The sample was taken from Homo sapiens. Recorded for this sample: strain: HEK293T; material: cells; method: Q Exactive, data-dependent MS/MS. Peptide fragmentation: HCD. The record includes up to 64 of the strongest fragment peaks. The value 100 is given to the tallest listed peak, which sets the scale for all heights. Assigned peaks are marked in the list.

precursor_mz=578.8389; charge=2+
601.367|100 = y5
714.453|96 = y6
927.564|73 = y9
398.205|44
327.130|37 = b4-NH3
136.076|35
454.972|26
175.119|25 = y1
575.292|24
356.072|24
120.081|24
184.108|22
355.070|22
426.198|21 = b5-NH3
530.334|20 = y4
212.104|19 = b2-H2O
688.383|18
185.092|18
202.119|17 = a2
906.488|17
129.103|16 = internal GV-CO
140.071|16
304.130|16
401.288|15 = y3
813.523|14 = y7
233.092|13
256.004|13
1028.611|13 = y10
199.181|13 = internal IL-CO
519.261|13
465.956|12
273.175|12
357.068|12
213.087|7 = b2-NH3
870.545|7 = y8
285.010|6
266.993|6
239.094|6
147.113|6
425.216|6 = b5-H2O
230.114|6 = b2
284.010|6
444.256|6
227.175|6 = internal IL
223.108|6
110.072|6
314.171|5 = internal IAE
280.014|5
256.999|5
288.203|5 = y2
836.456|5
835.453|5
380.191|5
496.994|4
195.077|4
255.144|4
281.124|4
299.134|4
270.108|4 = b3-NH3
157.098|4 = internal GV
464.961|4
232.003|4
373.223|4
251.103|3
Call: QTGGVIAEILR
Estimated probability: 99%
Mods: none
Chemical formula: C50H89N15O16
Monoisotopic mass: 1155.6612 Da
Error: +1.8 ppm
Bond coverage: 10 of 10
Source protein: Nucleolar protein 56 (NOP56, O00567)
Taxon: Homo sapiens
Neutral mass: 1155.663 Da